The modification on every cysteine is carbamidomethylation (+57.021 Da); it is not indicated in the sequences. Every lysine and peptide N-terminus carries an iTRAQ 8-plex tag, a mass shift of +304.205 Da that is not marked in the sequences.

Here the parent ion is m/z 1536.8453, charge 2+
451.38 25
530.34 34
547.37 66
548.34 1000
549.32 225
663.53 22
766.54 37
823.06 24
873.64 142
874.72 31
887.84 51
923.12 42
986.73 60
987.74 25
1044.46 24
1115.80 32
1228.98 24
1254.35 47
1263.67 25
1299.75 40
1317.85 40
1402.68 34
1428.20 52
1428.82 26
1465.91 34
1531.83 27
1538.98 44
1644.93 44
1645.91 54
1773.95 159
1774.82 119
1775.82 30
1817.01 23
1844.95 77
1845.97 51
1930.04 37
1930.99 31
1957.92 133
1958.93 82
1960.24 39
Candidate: IREYFGQFGEIEAIELPIDPK
P(correct): 0.99
Mods: only the fixed ones; Calculated monoisotopic mass: 3071.6793 Da; Mass error: -1.1 ppm; Observed mass: 3071.676 Da; Order not shown by the fragments: I1-G9, P17-I18
Fragment assignments:
451.38 25 <y(1)>
530.34 34 <y(2)-H2O>
547.37 66 <?>
548.34 1000 <y(2)>
549.32 225 <y(2) 13C>
663.53 22 <y(3)>
766.54 37 <b(10)++>
823.06 24 <b(11)++>
873.64 142 <y(5)>
874.72 31 <y(5) 13C>
887.84 51 <?>
923.12 42 <b(13)++>
986.73 60 <y(6)>
987.74 25 <y(6) 13C>
1044.46 24 <?>
1115.80 32 <y(7)>
1228.98 24 <y(8)>
1254.35 47 <?>
1263.67 25 <?>
1299.75 40 <y(9)>
1317.85 40 <a(8)>
1402.68 34 <b(9)>
1428.20 52 <?>
1428.82 26 <y(10)>
1465.91 34 <?>
1531.83 27 <b(10)>
1538.98 44 <?>
1644.93 44 <b(11)>
1645.91 54 <b(11) 13C>
1773.95 159 <b(12)>
1774.82 119 <b(12) 13C>
1775.82 30 <?>
1817.01 23 <a(13)>
1844.95 77 <b(13)>
1845.97 51 <b(13) 13C>
1930.04 37 <a(14)>
1930.99 31 <?>
1957.92 133 <b(14)>
1958.93 82 <b(14) 13C>
1960.24 39 <?>

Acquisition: Sampled organism(s): Rattus rattus. Sample conditions: material: INS-1E insulinoma cells; strain: INS-1E. The digest was prepared with trypsin. Peptides were fragmented with CID and the spectra were recorded on LTQ Orbitrap Velos. Fragment masses are of low resolution, good to about 0.5 m/z.